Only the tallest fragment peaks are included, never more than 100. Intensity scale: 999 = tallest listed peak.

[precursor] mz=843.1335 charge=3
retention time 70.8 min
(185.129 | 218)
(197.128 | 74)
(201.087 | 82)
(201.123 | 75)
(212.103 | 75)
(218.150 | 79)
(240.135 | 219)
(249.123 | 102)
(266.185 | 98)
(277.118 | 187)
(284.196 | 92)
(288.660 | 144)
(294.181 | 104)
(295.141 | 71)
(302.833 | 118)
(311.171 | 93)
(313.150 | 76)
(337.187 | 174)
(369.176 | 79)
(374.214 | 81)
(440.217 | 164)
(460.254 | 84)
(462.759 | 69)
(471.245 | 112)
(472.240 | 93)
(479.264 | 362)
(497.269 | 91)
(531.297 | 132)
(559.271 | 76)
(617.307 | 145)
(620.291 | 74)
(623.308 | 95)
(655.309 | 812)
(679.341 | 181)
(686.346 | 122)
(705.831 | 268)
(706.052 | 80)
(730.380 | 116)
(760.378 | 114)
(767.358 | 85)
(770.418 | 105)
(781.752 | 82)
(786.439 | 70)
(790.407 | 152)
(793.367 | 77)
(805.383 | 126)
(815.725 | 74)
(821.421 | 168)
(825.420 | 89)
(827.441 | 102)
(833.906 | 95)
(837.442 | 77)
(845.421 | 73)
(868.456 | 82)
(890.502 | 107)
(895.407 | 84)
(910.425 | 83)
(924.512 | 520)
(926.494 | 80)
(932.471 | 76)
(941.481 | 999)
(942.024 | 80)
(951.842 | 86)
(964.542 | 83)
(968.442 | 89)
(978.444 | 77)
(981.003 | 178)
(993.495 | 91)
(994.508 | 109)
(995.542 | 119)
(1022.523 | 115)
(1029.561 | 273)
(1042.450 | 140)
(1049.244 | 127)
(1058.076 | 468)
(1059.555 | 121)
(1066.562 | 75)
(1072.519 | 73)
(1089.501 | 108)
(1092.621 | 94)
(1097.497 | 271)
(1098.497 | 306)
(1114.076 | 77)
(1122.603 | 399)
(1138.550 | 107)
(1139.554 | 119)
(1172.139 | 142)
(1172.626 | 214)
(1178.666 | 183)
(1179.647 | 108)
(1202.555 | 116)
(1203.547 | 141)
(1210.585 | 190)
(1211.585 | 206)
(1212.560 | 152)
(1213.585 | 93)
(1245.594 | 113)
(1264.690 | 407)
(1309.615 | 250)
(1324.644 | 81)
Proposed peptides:
* ALVEGPLNNLRESLMQFSKPRK (prob. 0.60)
Observed mass: 2526.379 Da
Annotated peaks: {"185.13": "b2", "266.19": "b3-H2O", "284.20": "b3", "837.44": "p-NH3^3+", "924.51": "y15^2+", "1029.56": "y17^2+", "1058.08": "y18^2+", "1114.08": "y19-NH3^2+", "1122.60": "y19^2+", "1172.14": "y20^2+"}

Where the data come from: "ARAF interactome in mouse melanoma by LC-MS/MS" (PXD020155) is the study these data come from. Source organism: Mus musculus. The study asks which proteins bind ARAF in NRAS-mutated mouse melanoma cells. Endogenous ARAF was immunoprecipitated from ARAF-only cells (BRAF and CRAF double knockout, 5 replicates) and from control cells with shRNA knockdown of ARAF (4 replicates). The immune complexes were compared by label-free quantitative LC-MS/MS. The sample: strain: NRAS-mutated mouse melanoma cells; material: cultured melanoma cells; medium: HAM F-12 with 10% fetal bovine serum; extract: anti-ARAF immunoprecipitation, on-bead tryptic digest. The sample was digested using trypsin. These are HCD spectra acquired on Q Exactive HF-X.